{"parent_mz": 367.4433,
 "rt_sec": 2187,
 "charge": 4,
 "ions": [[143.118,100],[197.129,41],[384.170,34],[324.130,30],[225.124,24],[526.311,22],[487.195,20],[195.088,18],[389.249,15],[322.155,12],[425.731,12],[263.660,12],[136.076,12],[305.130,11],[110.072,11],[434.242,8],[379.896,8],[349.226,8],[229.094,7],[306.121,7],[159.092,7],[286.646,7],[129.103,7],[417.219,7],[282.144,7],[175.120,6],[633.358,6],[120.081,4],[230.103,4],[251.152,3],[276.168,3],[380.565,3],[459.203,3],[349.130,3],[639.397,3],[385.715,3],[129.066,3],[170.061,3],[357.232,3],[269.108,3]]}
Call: GHEYINNIHLTR - high
Molecular formula: C64H99N21O19 | Mass error: +1.0 ppm | Intensity explained: 37% | Cleavages seen: 9 of 11 | Protein match: Baculoviral IAP repeat-containing protein 8 (BIRC8, Q96P09) | Residues: 74-85 | Order taken from the database: G1-H2
Peak identities:
- immonium H, 110.07
- immonium Y, 136.08
- y1, 175.12
- b2, 195.09
- y4 2+, 263.66
- y2, 276.17
- b3-H2O, 306.12
- b3, 324.13
- y3, 389.25
- y7-NH3 2+, 425.73
- y7 2+, 434.24
- a4, 459.20
- b4, 487.20
- y4, 526.31
- y5, 639.40

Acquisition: The sample was taken from Homo sapiens. Digestion of the proteins employed trypsin. The method of fragmentation was HCD.